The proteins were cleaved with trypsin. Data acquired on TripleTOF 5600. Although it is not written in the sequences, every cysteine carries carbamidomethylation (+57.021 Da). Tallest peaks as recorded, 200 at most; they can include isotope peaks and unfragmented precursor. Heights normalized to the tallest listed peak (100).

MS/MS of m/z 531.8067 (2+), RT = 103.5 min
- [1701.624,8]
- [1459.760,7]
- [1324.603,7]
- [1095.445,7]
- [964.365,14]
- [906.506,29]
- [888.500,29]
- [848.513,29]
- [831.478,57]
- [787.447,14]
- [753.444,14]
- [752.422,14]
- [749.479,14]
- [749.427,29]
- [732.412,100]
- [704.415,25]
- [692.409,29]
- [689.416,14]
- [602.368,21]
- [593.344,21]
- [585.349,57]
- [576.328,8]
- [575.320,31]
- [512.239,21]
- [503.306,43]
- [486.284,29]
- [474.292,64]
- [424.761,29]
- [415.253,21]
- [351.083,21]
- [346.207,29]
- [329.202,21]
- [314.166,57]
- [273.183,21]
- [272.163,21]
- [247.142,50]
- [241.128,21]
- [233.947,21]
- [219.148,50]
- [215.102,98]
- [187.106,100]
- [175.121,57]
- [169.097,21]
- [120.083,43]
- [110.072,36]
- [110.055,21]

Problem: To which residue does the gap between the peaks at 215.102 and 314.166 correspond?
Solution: With a residue mass of 99.068, valine (V) matches the gap of 99.064.

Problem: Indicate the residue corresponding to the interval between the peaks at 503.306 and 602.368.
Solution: The gap amounts to 99.062; the matching residue is valine (V) at residue mass 99.068.

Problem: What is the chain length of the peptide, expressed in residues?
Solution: 9 residues long.

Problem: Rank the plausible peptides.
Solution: DVVFVATRR 99%

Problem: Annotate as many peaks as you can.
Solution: [(120.083, "imm. F"), (175.121, "y1"), (187.106, "a2"), (215.102, "b2"), (219.148, "int(VF-CO)"), (247.142, "int(VF)"), (272.163, "int(VAT)"), (314.166, "b3"), (424.761, "y7++"), (474.292, "y8++"), (486.284, "y4-NH3"), (503.306, "y4"), (585.349, "y5-NH3"), (602.368, "y5"), (732.412, "y6-NH3"), (831.478, "y7-NH3"), (848.513, "y7"), (888.500, "b8")]

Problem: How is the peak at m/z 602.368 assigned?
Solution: You are looking at y5 at m/z 602.368, which corresponds to the last 5 residues (VATRR), charge 1+.